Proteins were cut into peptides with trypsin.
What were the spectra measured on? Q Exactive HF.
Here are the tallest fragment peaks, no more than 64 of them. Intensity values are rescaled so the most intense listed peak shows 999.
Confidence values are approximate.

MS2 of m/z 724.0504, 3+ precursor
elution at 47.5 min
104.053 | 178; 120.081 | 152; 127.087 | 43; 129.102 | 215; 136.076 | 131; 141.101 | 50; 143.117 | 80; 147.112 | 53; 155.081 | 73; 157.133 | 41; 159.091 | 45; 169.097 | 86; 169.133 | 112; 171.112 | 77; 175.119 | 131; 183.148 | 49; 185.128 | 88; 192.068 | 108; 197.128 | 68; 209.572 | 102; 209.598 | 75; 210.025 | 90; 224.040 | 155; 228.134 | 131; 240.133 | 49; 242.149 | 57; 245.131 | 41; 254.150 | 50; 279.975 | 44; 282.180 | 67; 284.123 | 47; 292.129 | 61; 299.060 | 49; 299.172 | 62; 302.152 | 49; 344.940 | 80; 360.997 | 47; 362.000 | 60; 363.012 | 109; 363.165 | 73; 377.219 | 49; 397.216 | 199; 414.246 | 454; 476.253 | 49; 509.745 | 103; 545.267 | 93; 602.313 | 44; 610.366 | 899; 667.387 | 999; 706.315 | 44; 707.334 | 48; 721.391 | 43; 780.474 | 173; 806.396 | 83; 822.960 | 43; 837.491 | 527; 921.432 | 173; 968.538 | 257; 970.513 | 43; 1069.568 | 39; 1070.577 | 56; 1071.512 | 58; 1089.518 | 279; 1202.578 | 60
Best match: IAGYAASGVDP(+15.99)AIMGIGPVPAAR
Confidence in the match: strong
Not ruled out: IAGYAASGVDPAIM(+15.99)GIGPVPAAR [very weak]
The fragments leave the site open.
Mods: oxidation on P11; Matched intensity: 69%
Peaks accounted for under the best match: 104.05 -> immonium M, 127.09 -> internal-GP-CO, 136.08 -> immonium Y, 141.10 -> internal-PA-CO, 143.12 -> internal-GI-CO, 155.08 -> internal-GP, 157.13 -> a2, 169.10 -> internal-PA, 169.13 -> internal-PV-CO, 171.11 -> internal-GI, 175.12 -> y1, 185.13 -> b2, 197.13 -> internal-PV, 228.13 -> internal-GIG, 240.13 -> internal-PAA, 242.15 -> b3, 245.13 -> internal-IM, 254.15 -> internal-GPV, 292.13 -> internal-AGY, 302.15 -> internal-IMG, 363.17 -> internal-AGYA, 397.22 -> y4-NH3, 414.25 -> y4, 476.25 -> b5, 610.37 -> y6, 667.39 -> y7, 780.47 -> y8, 837.49 -> y9, 968.54 -> y10, 1071.51 -> b12-H2O, 1089.52 -> b12